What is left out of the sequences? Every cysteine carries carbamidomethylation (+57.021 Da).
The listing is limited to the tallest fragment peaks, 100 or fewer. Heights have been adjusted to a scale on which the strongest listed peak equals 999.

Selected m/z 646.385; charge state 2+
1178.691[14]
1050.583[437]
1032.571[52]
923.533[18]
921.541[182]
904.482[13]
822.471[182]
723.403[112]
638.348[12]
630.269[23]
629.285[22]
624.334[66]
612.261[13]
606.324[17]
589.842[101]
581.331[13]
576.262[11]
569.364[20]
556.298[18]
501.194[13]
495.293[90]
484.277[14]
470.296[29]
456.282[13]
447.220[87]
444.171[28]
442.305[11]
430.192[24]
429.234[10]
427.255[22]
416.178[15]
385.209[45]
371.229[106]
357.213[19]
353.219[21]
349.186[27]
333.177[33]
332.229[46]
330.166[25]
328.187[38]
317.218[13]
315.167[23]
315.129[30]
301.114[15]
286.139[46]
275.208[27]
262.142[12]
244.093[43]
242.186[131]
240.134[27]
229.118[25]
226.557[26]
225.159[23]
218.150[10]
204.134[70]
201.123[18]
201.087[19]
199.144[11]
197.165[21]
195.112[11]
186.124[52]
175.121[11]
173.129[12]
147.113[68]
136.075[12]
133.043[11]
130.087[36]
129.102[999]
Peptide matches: {"LKEVVVEYGKK": "confident"}
Modifications: none
Chemical formula: C60H102N14O17
Calculated mass: 1290.7547 Da
Matched intensity: 78%
Bonds covered: 10 of 10
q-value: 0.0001
Protein: Transcriptional regulator with HTH domain and aminotransferase domain (Ferpe_0343, H9UAE1)
Organism: Fervidobacterium pennivorans
Observed mass: 1290.755 Da
Stretches of unproven order: none
Peak annotations:
| m/z | ion |
|---|---|
| 147.113 | y1 |
| 275.208 | y2 |
| 332.229 | y3 |
| 495.293 | y4 |
| 624.334 | y5 |
| 723.403 | y6 |
| 822.471 | y7 |
| 921.541 | y8 |
| 1050.583 | y9 |
| 589.842 | y10^2 |
| 242.186 | b2 |
| 371.229 | b3 |
| 470.296 | b4 |
| 569.364 | b5 |
| 129.102 | y1-H2O |
| 130.087 | y1-NH3 |
| 606.324 | y5-H2O |
| 1032.571 | y9-H2O |
| 581.331 | y10-NH3^2 |
| 225.159 | b2-NH3 |
| 353.219 | b3-H2O |
| 442.305 | a4 |
| 186.124 | int GK |
| 199.144 | int VV |
| 201.123 | int EV-CO |
| 229.118 | int EV |
| 328.187 | int EVV |
| 349.186 | int YGK |
| 357.213 | int KEV |
| 427.255 | int EVVV |
| 456.282 | int KEVV |
| 136.075 | immonium Y |

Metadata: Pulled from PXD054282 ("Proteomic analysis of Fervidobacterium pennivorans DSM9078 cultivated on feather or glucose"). Sampled organism(s): Fervidobacterium pennivorans DSM 9078. The sample: strain: DSM 9078; genome: CP003260. The digest was prepared with trypsin. These spectra were measured on Orbitrap Exploris 480.